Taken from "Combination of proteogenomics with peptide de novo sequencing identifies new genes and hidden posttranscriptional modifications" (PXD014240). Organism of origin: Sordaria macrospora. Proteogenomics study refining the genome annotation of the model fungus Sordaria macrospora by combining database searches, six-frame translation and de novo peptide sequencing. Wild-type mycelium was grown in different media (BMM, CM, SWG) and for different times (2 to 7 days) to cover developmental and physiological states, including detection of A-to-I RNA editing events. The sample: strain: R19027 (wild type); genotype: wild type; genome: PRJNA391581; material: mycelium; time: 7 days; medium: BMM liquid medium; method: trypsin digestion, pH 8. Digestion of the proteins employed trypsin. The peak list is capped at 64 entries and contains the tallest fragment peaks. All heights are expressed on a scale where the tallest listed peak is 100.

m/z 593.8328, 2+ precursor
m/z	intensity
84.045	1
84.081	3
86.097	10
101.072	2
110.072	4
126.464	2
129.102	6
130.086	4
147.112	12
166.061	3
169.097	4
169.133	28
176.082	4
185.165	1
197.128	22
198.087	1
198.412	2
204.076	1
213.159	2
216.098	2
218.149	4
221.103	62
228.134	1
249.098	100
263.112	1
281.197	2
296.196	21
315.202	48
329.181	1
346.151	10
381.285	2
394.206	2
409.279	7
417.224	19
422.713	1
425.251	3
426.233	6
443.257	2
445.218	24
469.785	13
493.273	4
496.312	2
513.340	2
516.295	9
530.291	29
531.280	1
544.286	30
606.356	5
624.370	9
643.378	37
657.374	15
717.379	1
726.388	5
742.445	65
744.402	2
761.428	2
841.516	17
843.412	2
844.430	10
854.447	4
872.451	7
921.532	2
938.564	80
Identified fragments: [(84.045, "a1"), (84.081, "immonium K-NH3"), (86.097, "immonium L/I"), (101.072, "immonium Q"), (110.072, "immonium H"), (129.102, "y1-H2O"), (130.086, "y1-NH3"), (147.112, "y1"), (169.097, "internal PA"), (169.133, "internal PV-CO"), (185.165, "internal VI-CO"), (197.128, "internal PV"), (198.087, "internal SQ-H2O"), (213.159, "internal VI"), (216.098, "internal SQ"), (218.149, "y2"), (221.103, "a2"), (249.098, "b2"), (296.196, "internal PVV"), (315.202, "y3"), (329.181, "internal ISQ"), (346.151, "b3"), (409.279, "internal PVVI"), (417.224, "a4"), (425.251, "y4-H2O"), (426.233, "y4-NH3"), (443.257, "y4"), (445.218, "b4"), (469.785, "y9^2"), (496.312, "internal PVVIS"), (516.295, "a5"), (530.291, "y5"), (544.286, "b5"), (624.370, "internal PVVISQ"), (643.378, "y6"), (657.374, "b6"), (726.388, "b7-H2O"), (742.445, "y7"), (744.402, "b7"), (841.516, "y8"), (854.447, "b8-H2O"), (921.532, "y9-NH3"), (938.564, "y9")]
Potential peptides:
1) [Gln->pyro-Glu]-QHPVVISQPAK (high, 99%)
PTMs: cyclisation to pyroglutamate on the N-terminus
Calculated mass: 1185.6506 Da